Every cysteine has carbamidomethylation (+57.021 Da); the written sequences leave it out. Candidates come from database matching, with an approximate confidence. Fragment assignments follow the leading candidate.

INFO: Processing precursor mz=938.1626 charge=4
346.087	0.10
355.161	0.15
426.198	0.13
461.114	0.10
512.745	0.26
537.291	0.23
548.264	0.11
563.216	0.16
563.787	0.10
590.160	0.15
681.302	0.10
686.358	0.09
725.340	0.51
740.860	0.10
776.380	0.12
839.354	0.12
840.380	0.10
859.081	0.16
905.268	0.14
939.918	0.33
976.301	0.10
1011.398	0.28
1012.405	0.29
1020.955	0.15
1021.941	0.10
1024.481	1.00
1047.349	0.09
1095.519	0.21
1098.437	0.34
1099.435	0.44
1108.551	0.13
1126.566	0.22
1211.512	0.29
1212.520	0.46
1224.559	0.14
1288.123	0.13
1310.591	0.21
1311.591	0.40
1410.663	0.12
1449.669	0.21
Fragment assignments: b3 346.087, PGAE internal 355.161, PGAEA internal 426.198, b4 461.114, y10^2 512.745, y5 537.291, y11^2 548.264, b5 590.160, y15^2 725.340, y27^3 859.081, b8 905.268, b9 976.301, y10 1024.481, b10 1047.349, y11 1095.519, y12 1224.559, y27^2 1288.123, y15 1449.669
Sequence: DDDDEDEAAAQPGPSHPLPNAASPGAEAPSSSEPHGAR
Probability correct: 90%
Calculated mass: 3748.6109 Da; Mass error: +2.8 ppm; Intensity explained: 46%; From protein: Death domain-associated protein 6 (DAXX, Q9UER7); Position in protein: 11-48; Species: Homo sapiens; Neutral mass: 3748.621 Da; Residues whose order the peaks leave open: D6-A8, P12-S23, P24-A26, P29-E33, P34-R38

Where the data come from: Sample source (organism): Homo sapiens. Recorded for this sample: material: peripheral blood mononuclear cell nuclear extract; treatment: none (nuclear proteome); extract: nuclear extract, FASP digest; method: label-free, SAX fractionation; fraction: SAX pH 3. Fragmentation by HCD.